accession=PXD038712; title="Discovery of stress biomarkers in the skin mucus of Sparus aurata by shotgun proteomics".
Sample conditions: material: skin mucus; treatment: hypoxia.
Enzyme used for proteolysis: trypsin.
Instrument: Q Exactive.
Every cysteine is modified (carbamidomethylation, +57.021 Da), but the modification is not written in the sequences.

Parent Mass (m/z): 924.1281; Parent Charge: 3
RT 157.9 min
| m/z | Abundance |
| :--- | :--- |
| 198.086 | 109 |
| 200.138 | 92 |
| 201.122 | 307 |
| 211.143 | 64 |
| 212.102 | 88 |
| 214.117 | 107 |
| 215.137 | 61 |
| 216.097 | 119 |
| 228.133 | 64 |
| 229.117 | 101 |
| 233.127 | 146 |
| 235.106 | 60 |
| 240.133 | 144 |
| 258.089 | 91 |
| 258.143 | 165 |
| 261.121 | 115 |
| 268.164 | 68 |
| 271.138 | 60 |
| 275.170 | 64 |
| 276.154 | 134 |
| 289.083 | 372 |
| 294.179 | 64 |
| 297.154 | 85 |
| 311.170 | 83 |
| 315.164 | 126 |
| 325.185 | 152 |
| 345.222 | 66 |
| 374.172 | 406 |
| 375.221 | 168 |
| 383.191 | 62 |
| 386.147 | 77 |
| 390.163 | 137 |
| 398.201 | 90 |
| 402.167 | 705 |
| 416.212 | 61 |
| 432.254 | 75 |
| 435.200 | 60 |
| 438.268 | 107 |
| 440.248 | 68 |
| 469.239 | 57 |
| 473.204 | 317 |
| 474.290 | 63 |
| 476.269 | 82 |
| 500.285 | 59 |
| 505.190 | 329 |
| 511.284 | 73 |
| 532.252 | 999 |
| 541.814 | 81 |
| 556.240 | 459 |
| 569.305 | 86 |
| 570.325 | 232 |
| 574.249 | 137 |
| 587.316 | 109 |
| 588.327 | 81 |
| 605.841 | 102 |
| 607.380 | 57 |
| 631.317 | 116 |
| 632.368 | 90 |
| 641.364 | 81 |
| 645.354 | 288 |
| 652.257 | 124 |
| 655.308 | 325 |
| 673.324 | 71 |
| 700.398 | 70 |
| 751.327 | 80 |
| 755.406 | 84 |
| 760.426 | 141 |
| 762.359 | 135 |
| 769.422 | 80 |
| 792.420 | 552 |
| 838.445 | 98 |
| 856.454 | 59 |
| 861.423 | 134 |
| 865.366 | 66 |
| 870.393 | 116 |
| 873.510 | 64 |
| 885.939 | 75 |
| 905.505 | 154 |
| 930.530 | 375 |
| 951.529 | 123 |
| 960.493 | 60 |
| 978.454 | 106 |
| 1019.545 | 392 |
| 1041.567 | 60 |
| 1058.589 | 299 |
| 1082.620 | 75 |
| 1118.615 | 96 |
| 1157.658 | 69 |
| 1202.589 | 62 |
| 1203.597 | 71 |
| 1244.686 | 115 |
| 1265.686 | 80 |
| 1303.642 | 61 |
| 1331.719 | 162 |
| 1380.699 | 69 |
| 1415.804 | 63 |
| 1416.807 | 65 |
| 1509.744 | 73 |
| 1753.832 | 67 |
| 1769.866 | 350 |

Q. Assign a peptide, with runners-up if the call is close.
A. (ac)-MDIATVNTLPYEDFVNIFGNVVEK [0.99]

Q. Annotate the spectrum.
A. {"b3": 402.167, "y7": 792.420, "b5-H2O": 556.240, "a3": 374.172, "y9": 1019.545, "b2": 289.083, "y15": 1769.866, "int PYED": 505.190, "b6-H2O": 655.308, "b4": 473.204, "y6": 645.354, "y5-H2O": 570.325, "y3": 375.221, "y2-H2O": 258.143, "y8": 905.505, "int PY-CO": 233.127, "int PYE": 390.163, "b5": 574.249, "y2": 276.154, "int TVN": 315.164, "int PYEDF": 652.257, "int NT": 216.097, "b8-H2O": 870.393, "int PY": 261.121, "int NT-H2O": 198.086, "int VN": 214.117, "int DI": 229.117, "y10": 1118.615, "int NI-CO": 200.138, "int TVN-H2O": 297.154, "y5": 588.327, "int PYEDFV": 751.327, "y11": 1265.686, "y13": 1509.744, "b6": 673.324, "y12": 1380.699, "int NI": 228.133, "int LP": 211.143, "y4": 474.290, "int TVNT": 416.212, "int TL": 215.137, "int GNV": 271.138}
Probably co-isolated: LSPAAFLSLPLTLLSSVQGLQSISGLR [z=3] - b2 201.122, y3 345.222, y4 432.254, b5 440.248, b6 587.316, y6 632.368, b7 700.398, y7 760.426, y8 873.510, y9 930.530, y10 1058.589, y11 1157.658, y12 1244.686, y13 1331.719